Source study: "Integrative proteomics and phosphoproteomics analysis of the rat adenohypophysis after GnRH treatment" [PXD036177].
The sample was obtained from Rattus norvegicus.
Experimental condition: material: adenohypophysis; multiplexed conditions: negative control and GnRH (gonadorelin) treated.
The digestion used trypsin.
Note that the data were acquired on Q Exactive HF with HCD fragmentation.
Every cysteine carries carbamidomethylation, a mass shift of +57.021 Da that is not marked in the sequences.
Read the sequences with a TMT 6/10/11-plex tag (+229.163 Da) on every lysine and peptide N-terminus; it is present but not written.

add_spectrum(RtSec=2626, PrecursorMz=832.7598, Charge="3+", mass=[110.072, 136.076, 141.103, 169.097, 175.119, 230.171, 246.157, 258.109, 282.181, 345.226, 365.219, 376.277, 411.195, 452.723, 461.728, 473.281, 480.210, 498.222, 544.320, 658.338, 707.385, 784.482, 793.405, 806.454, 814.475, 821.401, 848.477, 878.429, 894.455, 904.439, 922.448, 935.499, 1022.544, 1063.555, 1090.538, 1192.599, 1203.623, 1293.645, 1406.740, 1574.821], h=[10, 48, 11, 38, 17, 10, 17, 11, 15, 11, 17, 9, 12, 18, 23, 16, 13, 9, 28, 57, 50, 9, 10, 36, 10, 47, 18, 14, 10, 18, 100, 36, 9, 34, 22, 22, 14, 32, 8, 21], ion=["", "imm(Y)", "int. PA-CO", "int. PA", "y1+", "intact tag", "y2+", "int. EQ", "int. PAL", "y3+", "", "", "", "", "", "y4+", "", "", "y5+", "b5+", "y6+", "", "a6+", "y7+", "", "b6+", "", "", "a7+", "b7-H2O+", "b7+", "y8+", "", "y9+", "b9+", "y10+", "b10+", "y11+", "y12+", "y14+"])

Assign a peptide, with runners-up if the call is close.
EAGGNYTPALTEQEVYAQVAR
Probability correct: 0.99

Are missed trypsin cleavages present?
No site was missed.

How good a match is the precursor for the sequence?
The expected m/z is 832.7571, making the error +3.2 ppm.